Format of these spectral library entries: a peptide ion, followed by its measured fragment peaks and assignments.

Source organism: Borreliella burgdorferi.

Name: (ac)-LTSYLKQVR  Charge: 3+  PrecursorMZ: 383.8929
84.045[58] "imm(Q-NH3)"
84.081[58] "imm(K-NH3)"
86.097[819] "imm(L/I)"
102.055[50]
116.071[82]
120.081[70]
129.102[116]
136.076[382] "imm(Y)"
140.071[72]
142.123[97]
150.055[85]
151.063[83]
157.097[72]
158.093[52] "y1-NH3"
167.082[56]
168.066[99]
171.077[56]
173.092[119]
173.129[46]
175.119[434] "y1"
178.211[60]
183.056[47]
185.092[161]
187.144[157]
197.129[53]
203.103[451]
211.108[48]
213.087[53]
214.054[112]
215.139[58]
221.093[79]
231.098[344]
247.108[124]
249.091[50]
257.161[50] "y2-NH3"
265.119[180]
267.117[58]
274.188[59] "y2"
275.103[76]
286.140[685]
286.188[59]
292.130[72]
302.185[64]
303.215[133]
322.217[135] "y5²⁺"
330.696[93]
332.125[66]
352.709[67]
366.178[49]
373.257[139]
402.283[323]
403.162[55]
403.749[198] "y6²⁺"
459.265[120]
515.367[303]
520.325[728]
530.309[54]
586.404[203]
603.362[90]
626.400[48] "y5-NH3"
643.426[999] "y5"
667.361[56]
806.489[866] "y6"
935.532[50]
P(correct): 98%